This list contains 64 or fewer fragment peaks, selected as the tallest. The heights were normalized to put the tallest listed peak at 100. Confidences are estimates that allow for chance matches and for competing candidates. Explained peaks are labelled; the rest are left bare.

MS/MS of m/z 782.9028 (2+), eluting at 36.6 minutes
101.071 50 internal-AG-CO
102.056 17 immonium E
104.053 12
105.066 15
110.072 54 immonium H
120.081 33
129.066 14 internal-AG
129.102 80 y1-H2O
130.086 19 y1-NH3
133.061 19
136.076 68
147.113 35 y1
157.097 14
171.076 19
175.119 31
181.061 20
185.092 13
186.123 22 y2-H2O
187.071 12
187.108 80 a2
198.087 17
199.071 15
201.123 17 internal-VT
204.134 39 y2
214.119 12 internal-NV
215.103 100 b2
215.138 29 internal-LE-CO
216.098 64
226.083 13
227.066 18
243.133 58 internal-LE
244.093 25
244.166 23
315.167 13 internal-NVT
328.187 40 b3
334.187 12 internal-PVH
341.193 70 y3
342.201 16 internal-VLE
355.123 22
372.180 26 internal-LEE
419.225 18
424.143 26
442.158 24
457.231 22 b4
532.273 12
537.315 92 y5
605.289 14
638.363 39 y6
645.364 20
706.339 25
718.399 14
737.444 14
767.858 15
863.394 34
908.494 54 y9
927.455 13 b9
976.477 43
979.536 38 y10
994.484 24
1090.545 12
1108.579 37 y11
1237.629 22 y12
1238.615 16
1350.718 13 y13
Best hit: DVLEEAGNVTPVHGK - 99%
Mods: none
Formula: C67H109N19O24
Mass error: +1.1 ppm
Explained intensity: 60%
Backbone bonds with an ion: 10 of 14
Source protein: 26S proteasome non-ATPase regulatory subunit 13 (Rpn9, Q7KMP8)
Protein positions: 146-160

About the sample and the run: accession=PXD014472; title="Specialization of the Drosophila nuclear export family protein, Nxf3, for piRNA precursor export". The analysed material came from Drosophila melanogaster. The sample: strain: w1118; material: ovary; genotype: wild type (control); time: 3-5 days old; treatment: Nxf3 immunoprecipitation; extract: anti-Nxf3 immunoprecipitate, on-bead trypsin digest. The protease here was trypsin. The spectra come from Q Exactive HF, and fragmentation was by HCD.